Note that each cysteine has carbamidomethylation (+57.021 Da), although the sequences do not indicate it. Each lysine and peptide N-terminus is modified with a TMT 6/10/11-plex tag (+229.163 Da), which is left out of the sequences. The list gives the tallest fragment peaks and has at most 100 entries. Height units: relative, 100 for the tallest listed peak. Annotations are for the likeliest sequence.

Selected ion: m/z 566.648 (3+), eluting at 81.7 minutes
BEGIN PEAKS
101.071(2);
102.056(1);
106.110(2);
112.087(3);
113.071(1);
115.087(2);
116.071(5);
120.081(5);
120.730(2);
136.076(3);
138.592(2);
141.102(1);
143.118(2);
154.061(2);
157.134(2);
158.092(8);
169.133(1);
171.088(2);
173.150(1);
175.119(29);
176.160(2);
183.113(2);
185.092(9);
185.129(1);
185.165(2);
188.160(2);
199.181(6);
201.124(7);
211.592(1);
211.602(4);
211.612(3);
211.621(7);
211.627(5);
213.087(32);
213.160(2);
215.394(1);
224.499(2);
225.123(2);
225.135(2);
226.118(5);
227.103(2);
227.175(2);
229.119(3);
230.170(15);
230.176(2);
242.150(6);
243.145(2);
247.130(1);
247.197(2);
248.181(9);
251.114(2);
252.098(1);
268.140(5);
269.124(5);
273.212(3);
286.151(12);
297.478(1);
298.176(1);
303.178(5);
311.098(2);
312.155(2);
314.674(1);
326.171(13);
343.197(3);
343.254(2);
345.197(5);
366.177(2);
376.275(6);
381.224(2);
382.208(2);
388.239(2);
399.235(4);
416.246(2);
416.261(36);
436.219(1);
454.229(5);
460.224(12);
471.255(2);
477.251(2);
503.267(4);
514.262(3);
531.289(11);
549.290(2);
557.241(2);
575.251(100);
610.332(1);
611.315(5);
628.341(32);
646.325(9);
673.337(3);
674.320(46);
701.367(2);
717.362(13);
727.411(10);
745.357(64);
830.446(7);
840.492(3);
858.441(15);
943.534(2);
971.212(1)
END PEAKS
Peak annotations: y1 +R = 175.119; y2 +Q = 303.178; y3 +L = 416.261; y4 +D = 531.289; y5 +P = 628.341; y5++ = 314.674; y6 +V = 727.411; y7 +I = 840.492; b1 +D = 345.197; b2 +D = 460.224; b3 +D = 575.251; b4 +V = 674.320; b5 +A = 745.357; b6 +L = 858.441; y1-NH3 = 158.092; y2-NH3 = 286.151; y3-NH3 = 399.235; y4-NH3 = 514.262; y5-H2O = 610.332; y5-NH3 = 611.315; b3-H2O = 557.241; a4 = 646.325; a5 = 717.362; a6 = 830.446; internal-AL-CO = 157.134; internal-PD-CO = 185.092; internal-AL = 185.129; internal-IV-CO = 185.165; internal-LI-CO = 199.181; internal-DL-CO = 201.124; internal-PD = 213.087; internal-IV = 213.160; internal-LI = 227.175; internal-DL = 229.119; internal-LQ = 242.150; internal-VPD = 312.155; internal-PDL = 326.171; internal-PDLQ = 454.229; imm(Q) = 101.071; imm(R-NH3) = 112.087; intact tag = 230.170
Best hit: DDDVALIVPDLQR [0.99]
Mods: only the fixed ones; Formula: C71[13C]4H125N18[15N]O25; Calculated monoisotopic mass: 1696.9199 Da; Backbone bonds with an ion: 12 of 12; Protein match: Ribosomal L1 domain-containing protein CG13096 (CG13096, Q9VLK2); Residues: 332-344; Species: Drosophila melanogaster; Measured neutral mass: 1696.922 Da; Residues the ladder does not order: none

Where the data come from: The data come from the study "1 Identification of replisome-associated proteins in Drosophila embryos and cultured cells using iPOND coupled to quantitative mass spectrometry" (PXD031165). Taxonomy: Drosophila melanogaster. Sample conditions: material: whole embryos; time: 3-5 h after egg laying (post-MZT); extract: iPOND streptavidin pull-down of EdU-labelled nascent chromatin; multiplexed conditions: EdU pulse and thymidine chase replicates. Proteins were cut into peptides with trypsin. These are HCD spectra.